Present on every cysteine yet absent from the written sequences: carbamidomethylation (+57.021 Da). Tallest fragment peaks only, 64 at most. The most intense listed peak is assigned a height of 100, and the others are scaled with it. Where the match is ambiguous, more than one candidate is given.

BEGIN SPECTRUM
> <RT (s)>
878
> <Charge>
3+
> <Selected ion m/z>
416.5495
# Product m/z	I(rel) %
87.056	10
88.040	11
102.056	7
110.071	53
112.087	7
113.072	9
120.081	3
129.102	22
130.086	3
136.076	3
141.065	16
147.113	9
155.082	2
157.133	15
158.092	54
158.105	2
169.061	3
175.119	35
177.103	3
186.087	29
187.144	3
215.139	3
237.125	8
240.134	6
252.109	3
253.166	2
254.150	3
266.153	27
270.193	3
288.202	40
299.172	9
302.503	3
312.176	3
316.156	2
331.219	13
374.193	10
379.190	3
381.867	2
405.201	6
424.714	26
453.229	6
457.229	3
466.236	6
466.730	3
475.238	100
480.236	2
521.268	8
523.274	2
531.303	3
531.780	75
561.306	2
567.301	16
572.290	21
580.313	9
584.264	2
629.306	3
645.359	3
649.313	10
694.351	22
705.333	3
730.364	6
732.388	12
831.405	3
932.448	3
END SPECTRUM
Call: NAITTTDAERR (high)
Elemental formula: C49H86N18O20 | Calculated monoisotopic mass: 1246.6266 Da | Precursor mass error: +0.1 ppm | Share of listed intensity explained: 57% | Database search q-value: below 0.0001 | Source protein: Phosphoacetylglucosamine mutase (100117559, A0A7M7IQB0) | Location: 470-480 | Protein's organism: Nasonia vitripennis
Fragment assignments: 87.056 -> a1; 88.040 -> D immonium; 102.056 -> E immonium; 112.087 -> R-NH3 immonium; 158.092 -> a2; 169.061 -> b2-NH3; 175.119 -> y1; 186.087 -> b2; 187.144 -> int IT-CO; 215.139 -> int IT; 266.153 -> y4(2+); 299.172 -> b3; 331.219 -> y2; 374.193 -> y6(2+); 424.714 -> y7(2+); 466.236 -> y8-H2O(2+); 466.730 -> y8-NH3(2+); 475.238 -> y8(2+); 531.303 -> y4; 531.780 -> y9(2+); 567.301 -> y10(2+); 629.306 -> y5-NH3; 932.448 -> y8-NH3

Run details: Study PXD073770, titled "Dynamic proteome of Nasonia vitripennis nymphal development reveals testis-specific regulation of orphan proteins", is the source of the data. The sample under study is from Nasonia vitripennis. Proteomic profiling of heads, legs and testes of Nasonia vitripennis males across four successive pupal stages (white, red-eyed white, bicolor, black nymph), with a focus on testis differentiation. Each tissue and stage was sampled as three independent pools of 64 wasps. The protease used was trypsin. Spectra were acquired on Q Exactive HF.